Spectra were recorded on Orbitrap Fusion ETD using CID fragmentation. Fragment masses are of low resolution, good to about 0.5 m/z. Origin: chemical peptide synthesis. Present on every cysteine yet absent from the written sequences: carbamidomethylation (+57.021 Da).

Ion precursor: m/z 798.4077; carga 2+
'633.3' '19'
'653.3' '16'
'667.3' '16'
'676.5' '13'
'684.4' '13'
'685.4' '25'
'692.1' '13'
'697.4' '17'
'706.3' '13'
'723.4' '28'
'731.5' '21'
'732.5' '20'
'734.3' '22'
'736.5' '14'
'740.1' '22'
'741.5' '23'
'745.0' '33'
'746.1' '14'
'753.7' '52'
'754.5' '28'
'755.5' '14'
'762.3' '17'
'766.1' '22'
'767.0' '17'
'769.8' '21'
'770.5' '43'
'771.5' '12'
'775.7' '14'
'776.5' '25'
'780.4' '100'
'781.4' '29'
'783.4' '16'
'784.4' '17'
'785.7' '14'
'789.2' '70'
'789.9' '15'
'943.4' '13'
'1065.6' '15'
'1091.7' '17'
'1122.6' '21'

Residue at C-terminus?
Alanine (A).

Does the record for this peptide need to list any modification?
The answer is no.

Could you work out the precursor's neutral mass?
(m/z − 1.00728) × 2 = 1594.801 Da.

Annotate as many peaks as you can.
y6 653.3; y13^2 676.5; b7-18 723.4; b7 741.5; b14^2 753.7; y7 784.4; p-18^2 789.2; b9 943.4; y10 1065.6; y11 1122.6

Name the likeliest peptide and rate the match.
DETQGPLAMTVHLLA
Probability: 99%

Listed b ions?
b7, b9 and b14.

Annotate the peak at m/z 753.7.
Assignment for m/z 753.7: b14^2, i.e. the first 14 residues (DETQGPLAMTVHLL), charge 2+.